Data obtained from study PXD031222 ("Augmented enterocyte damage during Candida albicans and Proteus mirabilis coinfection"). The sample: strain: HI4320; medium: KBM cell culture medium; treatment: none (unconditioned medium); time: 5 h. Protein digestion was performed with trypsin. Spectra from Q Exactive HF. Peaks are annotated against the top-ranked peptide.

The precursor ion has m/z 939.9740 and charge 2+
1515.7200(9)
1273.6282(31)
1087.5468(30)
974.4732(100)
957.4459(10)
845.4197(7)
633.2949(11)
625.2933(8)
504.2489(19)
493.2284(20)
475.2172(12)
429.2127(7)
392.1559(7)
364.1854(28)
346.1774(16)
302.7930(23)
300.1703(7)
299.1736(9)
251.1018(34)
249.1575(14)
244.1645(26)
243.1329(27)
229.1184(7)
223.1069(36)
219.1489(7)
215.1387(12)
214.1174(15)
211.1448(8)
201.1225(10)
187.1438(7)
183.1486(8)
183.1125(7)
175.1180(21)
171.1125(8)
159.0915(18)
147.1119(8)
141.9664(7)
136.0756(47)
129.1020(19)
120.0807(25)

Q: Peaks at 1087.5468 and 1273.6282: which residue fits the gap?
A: It works out to 186.0814, which fits tryptophan (W) (residue mass 186.0793).

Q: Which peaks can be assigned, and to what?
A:
175.1180: y1 +R
504.2489: y4 +TNN
633.2949: y5 +E
974.4732: y8 +PML
1087.5468: y9 +L
1273.6282: y10 +W
251.1018: b2 +SY
364.1854: b3 +L
493.2284: b4 +E
957.4459: y8-NH3
346.1774: b3-H2O
475.2172: b4-H2O
223.1069: a2
183.1486: int(LP-CO)
211.1448: int(LP)
215.1387: int(LE-CO)
243.1329: int(LE)
300.1703: int(LW)
429.2127: int(ELW)
136.0756: imm(Y)
159.0915: imm(W)

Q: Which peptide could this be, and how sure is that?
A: SYLELWLPMLETNNR
Certainty: firm, 99%
Lower-ranked matches: none

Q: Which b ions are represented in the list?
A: b2, b3 and b4.

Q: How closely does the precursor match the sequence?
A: Theoretical m/z 939.9746; mass error -0.6 ppm.

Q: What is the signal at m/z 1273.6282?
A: The peak at m/z 1273.6282 comes from y10, that is, the last 10 residues (WLPMLETNNR), charge 1+.